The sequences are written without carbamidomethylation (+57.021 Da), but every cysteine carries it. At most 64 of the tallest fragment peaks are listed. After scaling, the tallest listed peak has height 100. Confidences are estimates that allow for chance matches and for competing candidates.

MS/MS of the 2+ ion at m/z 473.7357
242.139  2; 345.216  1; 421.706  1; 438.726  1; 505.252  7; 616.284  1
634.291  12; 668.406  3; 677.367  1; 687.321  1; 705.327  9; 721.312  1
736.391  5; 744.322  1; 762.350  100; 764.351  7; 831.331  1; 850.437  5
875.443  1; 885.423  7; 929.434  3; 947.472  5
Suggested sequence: AIGAECIGR
Confidence: high
Modifications: only the fixed ones
Chemical formula: C38H67N13O13S
Calculated mass: 945.4702 Da
Mass error: -14.1 ppm
Bond coverage: 6 of 8
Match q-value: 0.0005
Neutral mass: 945.457 Da
Peak assignments: 762.350 y7 | 634.291 y5 | 705.327 y6 | 505.252 y4 | 875.443 y8 | 616.284 y5-H2O | 687.321 y6-H2O | 345.216 y3

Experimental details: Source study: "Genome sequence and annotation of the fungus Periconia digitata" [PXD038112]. The sample derives from Periconia digitata. Recorded for this sample: strain: Y3 (CNCM I-4278); material: mycelium. The enzyme used for digestion was trypsin. Mass spectrometer: timsTOF Pro.